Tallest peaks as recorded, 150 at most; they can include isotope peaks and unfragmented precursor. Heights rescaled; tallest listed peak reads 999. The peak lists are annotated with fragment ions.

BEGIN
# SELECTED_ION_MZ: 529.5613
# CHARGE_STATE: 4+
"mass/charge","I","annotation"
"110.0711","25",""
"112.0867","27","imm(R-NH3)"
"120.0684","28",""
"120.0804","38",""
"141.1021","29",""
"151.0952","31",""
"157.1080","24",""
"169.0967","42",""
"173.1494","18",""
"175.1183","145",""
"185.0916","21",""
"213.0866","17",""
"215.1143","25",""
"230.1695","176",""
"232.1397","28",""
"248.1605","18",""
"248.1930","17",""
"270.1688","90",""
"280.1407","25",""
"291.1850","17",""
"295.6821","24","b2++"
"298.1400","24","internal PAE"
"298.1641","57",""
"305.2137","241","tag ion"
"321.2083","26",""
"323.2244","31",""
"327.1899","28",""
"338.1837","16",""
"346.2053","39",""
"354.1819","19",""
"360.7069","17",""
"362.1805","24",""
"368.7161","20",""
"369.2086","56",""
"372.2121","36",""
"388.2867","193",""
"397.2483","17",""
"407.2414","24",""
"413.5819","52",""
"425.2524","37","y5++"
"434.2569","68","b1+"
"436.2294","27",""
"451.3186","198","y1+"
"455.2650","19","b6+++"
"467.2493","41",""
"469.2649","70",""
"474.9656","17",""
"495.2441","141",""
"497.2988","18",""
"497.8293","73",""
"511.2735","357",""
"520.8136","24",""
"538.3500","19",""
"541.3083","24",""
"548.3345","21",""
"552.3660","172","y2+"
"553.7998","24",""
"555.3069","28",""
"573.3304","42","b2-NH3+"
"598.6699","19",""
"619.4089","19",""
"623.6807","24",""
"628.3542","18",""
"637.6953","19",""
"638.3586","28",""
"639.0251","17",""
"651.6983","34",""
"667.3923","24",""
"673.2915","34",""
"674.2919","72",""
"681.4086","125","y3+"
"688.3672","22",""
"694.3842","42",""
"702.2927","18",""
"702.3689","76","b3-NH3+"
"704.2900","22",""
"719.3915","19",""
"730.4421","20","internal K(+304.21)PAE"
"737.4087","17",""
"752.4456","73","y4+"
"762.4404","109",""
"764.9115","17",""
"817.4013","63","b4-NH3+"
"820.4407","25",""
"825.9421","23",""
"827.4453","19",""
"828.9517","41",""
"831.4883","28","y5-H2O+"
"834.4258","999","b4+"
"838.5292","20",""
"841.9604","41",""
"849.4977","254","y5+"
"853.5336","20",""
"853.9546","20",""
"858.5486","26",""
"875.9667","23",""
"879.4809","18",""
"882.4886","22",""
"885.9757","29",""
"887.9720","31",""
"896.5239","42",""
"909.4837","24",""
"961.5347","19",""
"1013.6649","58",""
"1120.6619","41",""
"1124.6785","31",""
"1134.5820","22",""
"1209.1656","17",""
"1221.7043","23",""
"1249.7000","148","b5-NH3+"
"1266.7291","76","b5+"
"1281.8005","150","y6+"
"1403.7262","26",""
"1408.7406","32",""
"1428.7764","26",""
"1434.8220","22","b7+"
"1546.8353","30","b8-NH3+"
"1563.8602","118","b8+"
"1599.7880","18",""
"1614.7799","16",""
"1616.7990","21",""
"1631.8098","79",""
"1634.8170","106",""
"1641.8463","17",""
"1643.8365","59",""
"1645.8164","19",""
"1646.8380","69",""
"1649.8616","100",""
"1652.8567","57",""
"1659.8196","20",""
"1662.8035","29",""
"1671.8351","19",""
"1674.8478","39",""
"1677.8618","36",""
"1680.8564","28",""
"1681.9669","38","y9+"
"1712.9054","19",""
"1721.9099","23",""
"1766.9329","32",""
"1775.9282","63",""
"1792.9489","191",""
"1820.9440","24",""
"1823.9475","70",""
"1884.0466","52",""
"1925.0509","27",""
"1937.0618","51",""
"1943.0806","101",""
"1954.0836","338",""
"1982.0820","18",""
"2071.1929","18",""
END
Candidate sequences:
#1 (+304.21)-EREDK(+304.21)PAETK(+304.21) [99%]
Modified residues: a TMTpro tag on the N-terminus, a TMTpro tag on K5 and a TMTpro tag on K10; Theoretical neutral mass: 2114.2153 Da; Error: +0.4 ppm; Matched intensity: 36%; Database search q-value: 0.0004; Source protein: LIM domain and actin-binding protein 1 (Lima1, Q9ERG0); Position in protein: 515-524; Residues the ladder does not order: E3-D4

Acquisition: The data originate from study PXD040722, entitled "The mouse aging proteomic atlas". The sample derives from Mus musculus. The sample: strain: C57BL/6J; genotype: wild type; mixed in run: ages 6, 15, 24 and 30 months. The protease used was trypsin. The mass spectrometer used for acquisition was Orbitrap Fusion Lumos.